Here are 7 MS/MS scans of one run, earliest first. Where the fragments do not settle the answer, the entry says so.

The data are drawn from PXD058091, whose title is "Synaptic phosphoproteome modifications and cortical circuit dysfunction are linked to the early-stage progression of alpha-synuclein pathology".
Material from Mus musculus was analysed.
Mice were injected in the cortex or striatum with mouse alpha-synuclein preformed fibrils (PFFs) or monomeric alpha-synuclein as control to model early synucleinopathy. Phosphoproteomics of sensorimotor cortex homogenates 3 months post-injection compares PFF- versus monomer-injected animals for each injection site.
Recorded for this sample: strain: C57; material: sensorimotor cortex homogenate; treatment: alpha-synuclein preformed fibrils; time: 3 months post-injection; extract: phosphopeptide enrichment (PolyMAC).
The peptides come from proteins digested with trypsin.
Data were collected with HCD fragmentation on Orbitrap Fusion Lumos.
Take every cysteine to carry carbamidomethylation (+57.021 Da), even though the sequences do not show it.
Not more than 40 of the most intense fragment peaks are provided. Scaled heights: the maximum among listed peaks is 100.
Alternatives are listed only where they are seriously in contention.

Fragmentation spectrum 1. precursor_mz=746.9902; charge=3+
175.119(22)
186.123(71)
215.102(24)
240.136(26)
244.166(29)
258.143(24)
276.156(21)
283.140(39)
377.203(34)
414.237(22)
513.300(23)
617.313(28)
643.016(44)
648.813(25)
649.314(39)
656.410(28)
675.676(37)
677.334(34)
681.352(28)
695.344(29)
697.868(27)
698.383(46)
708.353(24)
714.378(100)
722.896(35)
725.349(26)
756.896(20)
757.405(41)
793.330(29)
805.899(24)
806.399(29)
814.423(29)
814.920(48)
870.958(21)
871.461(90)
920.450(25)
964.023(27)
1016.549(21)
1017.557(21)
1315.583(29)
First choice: YRPGYSSSSTSAAMPHS(ph)SSAK - unlikely, 20%; YRPGYSSSSTSAAMPHSSS(ph)AK - unlikely, 20%; YRPGYSSSSTSAAMPHSS(ph)SAK - unlikely, 15%
The doubt is over which residue is modified.
Annotated peaks for the leading candidate: 695.34 = y7-H3PO4, 793.33 = y7, 1315.58 = b13

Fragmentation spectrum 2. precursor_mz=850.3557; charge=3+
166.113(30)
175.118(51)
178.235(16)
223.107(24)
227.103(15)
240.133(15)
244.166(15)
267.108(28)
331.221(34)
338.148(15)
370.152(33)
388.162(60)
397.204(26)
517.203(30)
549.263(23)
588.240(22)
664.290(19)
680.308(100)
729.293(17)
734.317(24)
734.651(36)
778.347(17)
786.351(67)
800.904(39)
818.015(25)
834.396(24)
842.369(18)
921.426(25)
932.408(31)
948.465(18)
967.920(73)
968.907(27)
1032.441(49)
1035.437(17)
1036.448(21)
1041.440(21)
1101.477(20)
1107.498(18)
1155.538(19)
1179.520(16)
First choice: T(ph)CEGRLSVDSQEADSGLDSGTER - likely, 75%; TCEGRLS(ph)VDSQEADSGLDSGTER - unlikely, 10%
The doubt is over which residue is modified.
Organism: Mus musculus
Annotated peaks for the leading candidate: 175.12 = y1, 223.11 = y4-NH3²⁺, 549.26 = y5, 664.29 = y6, 786.35 = b7-H3PO4, 834.40 = y8, 921.43 = y9, 1036.45 = y10, 1107.50 = y11

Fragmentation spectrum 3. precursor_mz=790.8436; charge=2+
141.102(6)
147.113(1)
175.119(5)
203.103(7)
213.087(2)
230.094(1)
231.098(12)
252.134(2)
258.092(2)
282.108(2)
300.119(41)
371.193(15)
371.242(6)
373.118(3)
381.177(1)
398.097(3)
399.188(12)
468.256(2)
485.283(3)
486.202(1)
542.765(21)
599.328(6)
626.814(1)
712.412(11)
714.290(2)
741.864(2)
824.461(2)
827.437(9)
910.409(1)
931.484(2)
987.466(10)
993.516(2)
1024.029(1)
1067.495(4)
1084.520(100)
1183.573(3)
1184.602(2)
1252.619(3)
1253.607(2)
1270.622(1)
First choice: TES(ph)VPCDINNPVR - probable, 95%; T(ph)ESVPCDINNPVR - unlikely, 5%
The doubt is over which residue is modified.
Precursor mass error: +1.6 ppm | Organism: Mus musculus
Annotated peaks for the leading candidate: 175.12 = y1, 203.10 = a2, 213.09 = b2-H2O, 230.09 = internal PC-CO, 231.10 = b2, 258.09 = internal PC, 300.12 = b3-H3PO4, 371.24 = y3, 373.12 = internal PCD, 398.10 = b3, 399.19 = b4-H3PO4, 468.26 = y4-NH3, 485.28 = y4, 486.20 = internal PCDI, 542.77 = y9²⁺, 599.33 = y5, 626.81 = y11-H3PO4²⁺, 712.41 = y6, 714.29 = internal PCDINN, 741.86 = parent-H3PO4²⁺, 827.44 = y7, 987.47 = y8, 1067.50 = y9-NH3, 1084.52 = y9, 1252.62 = y11-H3PO4

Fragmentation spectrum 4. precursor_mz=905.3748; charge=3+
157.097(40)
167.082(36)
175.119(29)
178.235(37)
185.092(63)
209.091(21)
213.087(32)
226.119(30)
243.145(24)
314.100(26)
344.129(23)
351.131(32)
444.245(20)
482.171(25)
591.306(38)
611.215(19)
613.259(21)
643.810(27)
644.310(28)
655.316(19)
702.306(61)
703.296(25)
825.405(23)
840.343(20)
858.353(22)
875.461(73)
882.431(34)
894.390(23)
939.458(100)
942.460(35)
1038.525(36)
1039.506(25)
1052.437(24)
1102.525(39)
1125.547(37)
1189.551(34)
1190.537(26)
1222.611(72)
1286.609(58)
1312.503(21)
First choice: DSENKGASS(ph)PDMEPSYGGGLFDM(ox)VK - likely, 65%; DSENKGAS(ph)SPDMEPSYGGGLFDM(ox)VK - unlikely, 20%
The doubt is over which residue is modified.
Organism: Mus musculus
Annotated peaks for the leading candidate: 314.10 = b3-H2O, 344.13 = internal PDM, 444.25 = y4-CH4SO, 613.26 = b6-H2O, 643.81 = y12²⁺, 644.31 = y12²⁺ iso1, 655.32 = y5, 702.31 = b7, 825.41 = y7, 858.35 = b9-H3PO4, 875.46 = y9-CH4SO, 882.43 = y8, 939.46 = y9, 1038.53 = y10-CH4SO, 1102.53 = y10, 1189.55 = y11, 1222.61 = y12-CH4SO, 1286.61 = y12

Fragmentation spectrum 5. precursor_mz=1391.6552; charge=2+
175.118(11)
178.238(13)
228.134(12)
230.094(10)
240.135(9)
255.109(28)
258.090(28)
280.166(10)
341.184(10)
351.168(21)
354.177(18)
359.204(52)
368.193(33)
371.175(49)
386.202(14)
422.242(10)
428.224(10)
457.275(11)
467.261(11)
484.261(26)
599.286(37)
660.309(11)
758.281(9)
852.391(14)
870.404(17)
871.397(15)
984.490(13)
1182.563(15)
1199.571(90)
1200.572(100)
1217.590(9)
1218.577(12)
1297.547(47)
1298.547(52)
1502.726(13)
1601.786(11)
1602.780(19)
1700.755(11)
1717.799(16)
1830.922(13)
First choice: LNGTVPCLLDTSTIPAEELTMS(ph)PSR - likely, 80%; LNGTVPCLLDTSTIPAEELT(ph)MSPSR - unlikely, 10%
The doubt is over which residue is modified.
Organism: Mus musculus
Annotated peaks for the leading candidate: 175.12 = y1, 228.13 = b2, 230.09 = internal PC-CO, 258.09 = internal PC, 359.20 = y3, 368.19 = b4-H2O, 371.18 = internal PCL, 386.20 = b4, 428.22 = y4-H3PO4, 467.26 = b5-H2O, 484.26 = internal PCLL, 599.29 = internal PCLLD, 660.31 = y6-H3PO4, 758.28 = y6, 1199.57 = y11-H3PO4, 1200.57 = y11-H3PO4 iso1, 1297.55 = y11, 1298.55 = y11 iso1, 1601.79 = y15-H3PO4, 1602.78 = y15-H3PO4 iso1

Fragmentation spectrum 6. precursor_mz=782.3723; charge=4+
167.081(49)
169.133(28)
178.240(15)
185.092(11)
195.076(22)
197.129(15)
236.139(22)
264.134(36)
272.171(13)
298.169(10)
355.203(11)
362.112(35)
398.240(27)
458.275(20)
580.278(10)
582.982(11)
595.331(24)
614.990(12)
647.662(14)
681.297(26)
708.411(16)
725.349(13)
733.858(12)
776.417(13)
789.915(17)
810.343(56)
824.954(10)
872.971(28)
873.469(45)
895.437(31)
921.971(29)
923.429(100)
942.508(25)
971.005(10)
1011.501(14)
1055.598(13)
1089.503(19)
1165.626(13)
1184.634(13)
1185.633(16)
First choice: FRDFDELPS(ph)PPPS(ph)PTVEISFLHSVPR - likely, 80%; FRDFDELPS(ph)PPPSPT(ph)VEISFLHSVPR - unlikely, 10%
The doubt is over which residue is modified.
Organism: Mus musculus
Annotated peaks for the leading candidate: 169.13 = internal VP-CO, 197.13 = internal VP, 272.17 = y2, 298.17 = y5²⁺, 362.11 = internal PS(ph)P, 458.28 = y4, 595.33 = y5, 681.30 = b5, 708.41 = y6, 810.34 = b6, 872.97 = y16-H3PO4²⁺, 873.47 = y16-H3PO4²⁺ iso1, 921.97 = y16²⁺, 923.43 = b7, 942.51 = y8, 1055.60 = y9, 1089.50 = b9-H3PO4, 1184.63 = y10, 1185.63 = y10 iso1

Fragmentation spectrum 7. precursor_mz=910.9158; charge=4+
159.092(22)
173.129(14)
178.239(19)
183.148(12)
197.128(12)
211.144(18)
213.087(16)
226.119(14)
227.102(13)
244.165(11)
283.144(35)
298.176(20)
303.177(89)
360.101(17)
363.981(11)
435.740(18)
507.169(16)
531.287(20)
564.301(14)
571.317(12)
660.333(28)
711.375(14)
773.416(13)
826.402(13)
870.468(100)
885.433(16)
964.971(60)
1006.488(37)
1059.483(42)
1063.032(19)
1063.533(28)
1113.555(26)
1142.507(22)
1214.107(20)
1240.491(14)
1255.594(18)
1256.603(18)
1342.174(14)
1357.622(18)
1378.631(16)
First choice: YFDDEFTAQSITIT(ph)PPDRYDSLDPLELDQR - probable, 90%
Precursor mass error: +1.3 ppm | Organism: Mus musculus
Annotated peaks: 183.15 = internal PL-CO, 211.14 = internal PL, 213.09 = internal PD, 283.14 = a2, 303.18 = y2, 360.10 = internal DDE, 435.74 = y7²⁺, 507.17 = internal FDDE, 531.29 = y4, 660.33 = y5, 773.42 = y6, 870.47 = y7, 964.97 = y16²⁺, 1006.49 = y17-H3PO4²⁺, 1063.03 = y18-H3PO4²⁺, 1063.53 = y18-H3PO4²⁺ iso1, 1113.56 = y19-H3PO4²⁺